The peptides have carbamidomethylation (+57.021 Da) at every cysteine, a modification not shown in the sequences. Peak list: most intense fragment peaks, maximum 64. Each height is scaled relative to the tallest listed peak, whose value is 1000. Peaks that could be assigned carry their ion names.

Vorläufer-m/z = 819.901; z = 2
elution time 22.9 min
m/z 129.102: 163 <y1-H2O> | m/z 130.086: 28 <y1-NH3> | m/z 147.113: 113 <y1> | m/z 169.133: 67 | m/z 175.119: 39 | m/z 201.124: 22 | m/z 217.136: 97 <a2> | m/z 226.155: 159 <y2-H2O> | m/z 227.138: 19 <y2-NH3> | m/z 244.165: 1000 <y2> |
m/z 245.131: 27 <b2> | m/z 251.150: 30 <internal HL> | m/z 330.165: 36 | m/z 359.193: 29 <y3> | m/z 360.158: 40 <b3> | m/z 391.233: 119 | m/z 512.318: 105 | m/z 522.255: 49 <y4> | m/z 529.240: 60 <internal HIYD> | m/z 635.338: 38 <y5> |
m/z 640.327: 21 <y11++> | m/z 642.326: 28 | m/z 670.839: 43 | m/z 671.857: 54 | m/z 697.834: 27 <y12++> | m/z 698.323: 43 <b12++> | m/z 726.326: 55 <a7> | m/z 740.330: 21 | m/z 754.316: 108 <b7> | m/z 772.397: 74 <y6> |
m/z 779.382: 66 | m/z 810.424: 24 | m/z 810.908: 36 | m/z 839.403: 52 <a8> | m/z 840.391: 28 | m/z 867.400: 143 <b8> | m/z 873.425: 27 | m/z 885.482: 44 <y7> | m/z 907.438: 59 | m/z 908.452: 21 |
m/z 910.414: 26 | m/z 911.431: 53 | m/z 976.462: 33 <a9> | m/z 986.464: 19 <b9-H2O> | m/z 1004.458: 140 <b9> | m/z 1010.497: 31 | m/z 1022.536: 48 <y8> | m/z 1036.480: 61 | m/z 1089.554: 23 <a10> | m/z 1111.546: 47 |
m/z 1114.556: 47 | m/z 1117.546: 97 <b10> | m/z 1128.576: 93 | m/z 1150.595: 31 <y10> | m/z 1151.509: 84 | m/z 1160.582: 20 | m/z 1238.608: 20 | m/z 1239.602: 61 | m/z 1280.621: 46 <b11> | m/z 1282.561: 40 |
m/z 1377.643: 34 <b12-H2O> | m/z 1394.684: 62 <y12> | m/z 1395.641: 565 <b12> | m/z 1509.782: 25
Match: LMDEGAHLHIYDPK (confidence 0.99)
Theoretical neutral mass: 1637.7872 Da | Bond coverage: 11 of 13 | From protein: UDP-glucose 6-dehydrogenase (UGDH, O60701) | Protein's organism: Homo sapiens | Residues whose order the peaks leave open: L1-M2, G5-A6

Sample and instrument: The analysed material came from Homo sapiens. The sample: run type: fraction series; strain: Hep3B; material: cells; health: hepatocellular carcinoma; method: Q Exactive, data-dependent LC-MS/MS; fraction: fraction 3. MS2 fragmentation method: HCD.